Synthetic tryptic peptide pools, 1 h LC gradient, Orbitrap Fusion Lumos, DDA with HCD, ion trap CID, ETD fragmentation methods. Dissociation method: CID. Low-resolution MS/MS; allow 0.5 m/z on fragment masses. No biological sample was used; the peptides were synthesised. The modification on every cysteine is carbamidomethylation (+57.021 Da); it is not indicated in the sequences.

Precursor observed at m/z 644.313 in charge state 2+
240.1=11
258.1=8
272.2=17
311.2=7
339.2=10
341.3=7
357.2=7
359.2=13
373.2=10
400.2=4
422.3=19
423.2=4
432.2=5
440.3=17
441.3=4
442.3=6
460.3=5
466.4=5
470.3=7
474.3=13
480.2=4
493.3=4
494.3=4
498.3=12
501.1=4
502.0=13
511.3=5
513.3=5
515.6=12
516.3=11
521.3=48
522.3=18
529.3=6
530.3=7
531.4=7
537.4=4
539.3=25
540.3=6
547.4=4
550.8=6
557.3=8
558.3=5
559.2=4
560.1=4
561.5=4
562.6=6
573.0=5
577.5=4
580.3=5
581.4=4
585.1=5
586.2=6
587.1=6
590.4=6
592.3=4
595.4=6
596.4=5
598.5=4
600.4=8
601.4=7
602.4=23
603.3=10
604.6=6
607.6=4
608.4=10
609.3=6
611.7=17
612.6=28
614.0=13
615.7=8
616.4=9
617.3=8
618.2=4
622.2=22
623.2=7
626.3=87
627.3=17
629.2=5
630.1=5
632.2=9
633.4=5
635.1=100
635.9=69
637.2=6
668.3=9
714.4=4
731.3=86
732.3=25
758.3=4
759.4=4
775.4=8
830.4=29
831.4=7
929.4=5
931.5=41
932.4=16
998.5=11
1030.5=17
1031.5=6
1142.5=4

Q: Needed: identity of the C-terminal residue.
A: R, that is, arginine.

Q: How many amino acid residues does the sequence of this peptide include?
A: The peptide has 11 residues.

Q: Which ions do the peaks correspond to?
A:
240.1	b2-H2O
258.1	b2
272.2	y2
339.2	b3-H2O
341.3	y3-H2O
357.2	b3
359.2	y3
440.3	b4-H2O
474.3	y4
529.3	a5
539.3	b5-H2O
557.3	b5
602.4	y5
603.3	y5 13C
635.1	parent-H2O^2
668.3	b6-H2O
714.4	y6-NH3
731.3	y6
732.3	y6 13C
830.4	y7
831.4	y7 13C
929.4	b8
931.5	y8
932.4	y8 13C
998.5	b9-H2O
1030.5	y9
1031.5	y9 13C

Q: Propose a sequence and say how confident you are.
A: EQVTVEQDSPR 99%

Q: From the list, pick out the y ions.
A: y2, y3, y4, y5, y6, y7, y8 and y9.